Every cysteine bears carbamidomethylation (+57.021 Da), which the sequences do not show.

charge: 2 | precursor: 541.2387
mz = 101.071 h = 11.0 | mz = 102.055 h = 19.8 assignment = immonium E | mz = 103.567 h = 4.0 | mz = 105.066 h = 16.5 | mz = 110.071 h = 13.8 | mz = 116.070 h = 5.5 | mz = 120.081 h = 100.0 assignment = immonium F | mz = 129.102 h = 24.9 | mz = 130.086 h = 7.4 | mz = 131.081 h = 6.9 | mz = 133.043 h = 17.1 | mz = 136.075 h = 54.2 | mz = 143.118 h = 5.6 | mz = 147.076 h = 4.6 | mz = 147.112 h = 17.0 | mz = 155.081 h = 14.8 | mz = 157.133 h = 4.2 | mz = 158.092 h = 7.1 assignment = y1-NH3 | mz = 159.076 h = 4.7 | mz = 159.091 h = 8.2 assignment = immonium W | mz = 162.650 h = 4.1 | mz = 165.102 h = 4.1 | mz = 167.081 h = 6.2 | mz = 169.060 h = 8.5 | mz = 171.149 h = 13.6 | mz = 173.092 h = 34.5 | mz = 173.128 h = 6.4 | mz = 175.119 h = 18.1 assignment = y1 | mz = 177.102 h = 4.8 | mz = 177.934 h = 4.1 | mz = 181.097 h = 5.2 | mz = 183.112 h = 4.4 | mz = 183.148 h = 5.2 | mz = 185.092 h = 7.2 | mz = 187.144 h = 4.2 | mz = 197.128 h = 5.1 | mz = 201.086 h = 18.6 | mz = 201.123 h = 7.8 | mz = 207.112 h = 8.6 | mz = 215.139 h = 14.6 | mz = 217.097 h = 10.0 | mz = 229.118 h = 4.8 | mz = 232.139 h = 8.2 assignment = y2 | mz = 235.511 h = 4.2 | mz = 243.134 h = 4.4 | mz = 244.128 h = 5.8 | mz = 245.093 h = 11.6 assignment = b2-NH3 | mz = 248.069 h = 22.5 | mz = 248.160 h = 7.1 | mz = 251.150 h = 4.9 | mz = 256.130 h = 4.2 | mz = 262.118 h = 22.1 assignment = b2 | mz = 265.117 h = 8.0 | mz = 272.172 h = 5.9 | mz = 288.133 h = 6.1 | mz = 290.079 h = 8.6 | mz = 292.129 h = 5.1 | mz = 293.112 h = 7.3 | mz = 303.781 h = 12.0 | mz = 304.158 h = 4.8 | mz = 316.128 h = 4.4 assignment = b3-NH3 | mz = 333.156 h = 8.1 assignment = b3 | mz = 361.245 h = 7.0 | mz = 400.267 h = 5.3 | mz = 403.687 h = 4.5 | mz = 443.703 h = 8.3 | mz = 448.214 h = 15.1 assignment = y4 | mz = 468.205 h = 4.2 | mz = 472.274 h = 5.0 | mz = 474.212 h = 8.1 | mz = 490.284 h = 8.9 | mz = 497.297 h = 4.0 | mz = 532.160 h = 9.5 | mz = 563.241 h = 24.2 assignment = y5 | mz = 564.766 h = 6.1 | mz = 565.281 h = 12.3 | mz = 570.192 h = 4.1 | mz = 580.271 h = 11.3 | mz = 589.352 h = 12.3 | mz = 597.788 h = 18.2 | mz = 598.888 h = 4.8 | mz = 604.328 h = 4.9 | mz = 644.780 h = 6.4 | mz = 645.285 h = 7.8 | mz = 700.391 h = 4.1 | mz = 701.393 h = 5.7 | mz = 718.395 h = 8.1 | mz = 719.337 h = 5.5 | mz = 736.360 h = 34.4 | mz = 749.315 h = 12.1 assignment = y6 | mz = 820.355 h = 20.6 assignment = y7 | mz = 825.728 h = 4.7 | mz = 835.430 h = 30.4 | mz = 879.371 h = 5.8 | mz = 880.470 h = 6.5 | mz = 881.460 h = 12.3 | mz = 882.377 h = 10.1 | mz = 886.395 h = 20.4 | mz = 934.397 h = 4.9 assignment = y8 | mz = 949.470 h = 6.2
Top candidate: FNAWDSEGR
ID confidence: 99%
Modified residues: none
Calculated mass: 1080.4625 Da
Explained intensity: 26%
Measured neutral mass: 1080.463 Da
Order not fixed by the main ion series: S6-E7

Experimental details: Derived from Actinia fragacea. Sample details: extract: SDT buffer protein extract, trypsin digest. Protease for the digest: trypsin. Recorded with HCD fragmentation (instrument: Q Exactive HF).